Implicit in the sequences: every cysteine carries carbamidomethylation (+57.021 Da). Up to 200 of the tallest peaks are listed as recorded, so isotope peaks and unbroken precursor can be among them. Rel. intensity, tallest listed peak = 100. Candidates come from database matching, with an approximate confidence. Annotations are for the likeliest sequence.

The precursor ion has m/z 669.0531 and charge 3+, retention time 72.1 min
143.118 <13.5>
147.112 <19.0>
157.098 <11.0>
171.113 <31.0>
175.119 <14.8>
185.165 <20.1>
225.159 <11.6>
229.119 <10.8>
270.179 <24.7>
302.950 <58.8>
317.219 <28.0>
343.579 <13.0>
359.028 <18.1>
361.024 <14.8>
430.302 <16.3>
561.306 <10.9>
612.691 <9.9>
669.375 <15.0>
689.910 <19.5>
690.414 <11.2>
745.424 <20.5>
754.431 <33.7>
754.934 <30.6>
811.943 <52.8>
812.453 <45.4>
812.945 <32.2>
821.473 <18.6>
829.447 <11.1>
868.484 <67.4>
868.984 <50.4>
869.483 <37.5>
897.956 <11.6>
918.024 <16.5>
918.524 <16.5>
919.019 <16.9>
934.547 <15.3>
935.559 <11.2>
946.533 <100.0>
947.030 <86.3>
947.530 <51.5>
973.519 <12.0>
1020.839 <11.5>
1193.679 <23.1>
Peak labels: {"147.112": "y1", "317.219": "y3", "430.302": "y4", "821.473": "y7", "934.547": "y8", "1193.679": "y10", "689.910": "y12^2", "754.431": "y13^2", "811.943": "y14^2", "868.484": "y15^2", "918.024": "y16^2", "946.533": "y17^2", "171.113": "b2", "270.179": "b3", "745.424": "y13-H2O^2", "143.118": "a2", "157.098": "int(GV)", "229.119": "int(LD)", "690.414": "y12^2 isotope", "754.934": "y13^2 isotope", "868.984": "y15^2 isotope", "869.483": "y15^2 2nd isotope", "918.524": "y16^2 isotope", "919.019": "y16^2 2nd isotope", "947.030": "y17^2 isotope", "947.530": "y17^2 2nd isotope"}
Candidates, best first:
- IGVLDEGKMKLDYILGLK (0.99)
Calculated mass: 2004.1329 Da
Error: +2.3 ppm
Bonds covered: 12 of 17
Observed mass: 2004.137 Da
Order not fixed by the main ion series: G7-K8, M9-K10, D12-I14, G16-L17

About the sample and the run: Sampled organism(s): Homo sapiens. Recorded for this sample: strain: HEK293; material: cells; extract: FLAG immunoprecipitation. Proteins were subjected to digestion with trypsin. The mass spectrometer used was Q Exactive HF, with HCD as the fragmentation method.